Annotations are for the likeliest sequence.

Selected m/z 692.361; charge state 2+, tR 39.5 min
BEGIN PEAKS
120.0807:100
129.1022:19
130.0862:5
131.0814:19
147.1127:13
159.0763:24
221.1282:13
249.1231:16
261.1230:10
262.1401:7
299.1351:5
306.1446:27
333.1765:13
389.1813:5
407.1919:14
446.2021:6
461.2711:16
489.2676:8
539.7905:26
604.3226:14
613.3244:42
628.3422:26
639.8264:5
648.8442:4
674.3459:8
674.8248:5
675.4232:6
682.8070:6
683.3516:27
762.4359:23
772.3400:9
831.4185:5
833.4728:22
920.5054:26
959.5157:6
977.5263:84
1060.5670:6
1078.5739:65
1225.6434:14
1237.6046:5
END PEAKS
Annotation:
120.08 → F immonium
129.10 → y_1-H2O+
130.09 → y_1-NH3+
131.08 → a_2+
147.11 → y_1+
159.08 → b_2+
221.13 → internal-FT-CO
249.12 → internal-FT
262.14 → y_2+
306.14 → b_3+
333.18 → y_3+
389.18 → b_4-H2O+
407.19 → b_4+
446.20 → b_5-H2O+
461.27 → y_4+
489.27 → y_10++
539.79 → y_11++
604.32 → y_12-H2O++
613.32 → y_12++
648.84 → y_13++
683.35 → parent-H2O++
762.44 → y_7+
833.47 → y_8+
920.51 → y_9+
959.52 → y_10-H2O+
977.53 → y_10+
1060.57 → y_11-H2O+
1078.57 → y_11+
1225.64 → y_12+
1237.60 → b_13+
Match: SAFTGSASTIKADK
Confidence in the match: secure, 99%
Alternatives: none found
Chemical formula: C59H98N16O22 | Monoisotopic mass: 1382.7042 Da | Share of listed intensity explained: 89% | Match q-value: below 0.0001 | Measured neutral mass: 1382.707 Da | Order taken from the database: S8-I10

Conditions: Pellets and lyophilized supernatants were lysed in SDS/TEAB, reduced with DTT, alkylated with IAA and trypsin-digested on S-Trap columns. 1D nanoLC-MS/MS ran on a 75 cm C18 column with a 140 min gradient on an Orbitrap Exploris 480, top-15 DDA. Proteolysis was carried out with trypsin. The instrument in this experiment was Orbitrap Exploris 480; ions were fragmented by HCD.